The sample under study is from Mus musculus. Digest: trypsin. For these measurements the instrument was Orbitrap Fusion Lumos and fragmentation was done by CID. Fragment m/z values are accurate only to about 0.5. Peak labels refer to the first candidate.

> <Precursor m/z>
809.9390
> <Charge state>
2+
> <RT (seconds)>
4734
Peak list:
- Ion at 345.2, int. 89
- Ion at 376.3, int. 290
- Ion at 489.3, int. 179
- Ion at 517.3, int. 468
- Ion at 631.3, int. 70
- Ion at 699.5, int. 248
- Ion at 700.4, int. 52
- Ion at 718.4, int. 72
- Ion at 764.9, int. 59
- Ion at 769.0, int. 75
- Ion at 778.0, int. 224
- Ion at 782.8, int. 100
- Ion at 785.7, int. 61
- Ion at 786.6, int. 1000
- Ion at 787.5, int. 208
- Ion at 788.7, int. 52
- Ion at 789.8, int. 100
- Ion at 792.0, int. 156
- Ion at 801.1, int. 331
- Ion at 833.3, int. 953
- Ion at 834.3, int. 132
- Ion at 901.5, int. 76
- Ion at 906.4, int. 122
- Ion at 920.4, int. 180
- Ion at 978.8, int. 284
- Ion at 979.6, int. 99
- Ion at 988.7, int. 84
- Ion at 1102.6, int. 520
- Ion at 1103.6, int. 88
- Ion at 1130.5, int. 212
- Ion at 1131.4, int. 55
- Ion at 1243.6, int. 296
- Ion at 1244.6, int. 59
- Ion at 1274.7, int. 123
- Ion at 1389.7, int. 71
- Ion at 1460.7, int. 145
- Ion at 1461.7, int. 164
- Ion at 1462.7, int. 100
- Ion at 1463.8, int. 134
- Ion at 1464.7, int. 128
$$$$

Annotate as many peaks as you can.
786.6 is y5; 833.3 is b6; 1102.6 is y8; 517.3 is b3; 801.1 is precursor-H2O(2+); 1243.6 is b10; 376.3 is y1; 699.5 is y4; 1130.5 is b9; 787.5 is y5 13C; 920.4 is b7; 489.3 is y2; 834.3 is b6 13C; 1274.7 is y10; 345.2 is b1; 1103.6 is y8 13C; 988.7 is y7; 901.5 is y6; 718.4 is b5; 631.3 is b4; 1244.6 is b10 13C; 1131.4 is b9 13C

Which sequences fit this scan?
[TMT6plex]-DGDNSDSPIIK[TMT6plex] (confidence 99%)

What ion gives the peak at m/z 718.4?
m/z 718.4 is assigned as b5, that is, the first 5 residues (DGDNS), charge 1+.

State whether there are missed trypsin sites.
Zero missed sites.

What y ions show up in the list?
y1, y2, y4, y5, y6, y7, y8 and y10.

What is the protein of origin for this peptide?
Inactive serine protease PAMR1 (Pamr1, Q8BU25), residues 186 to 196.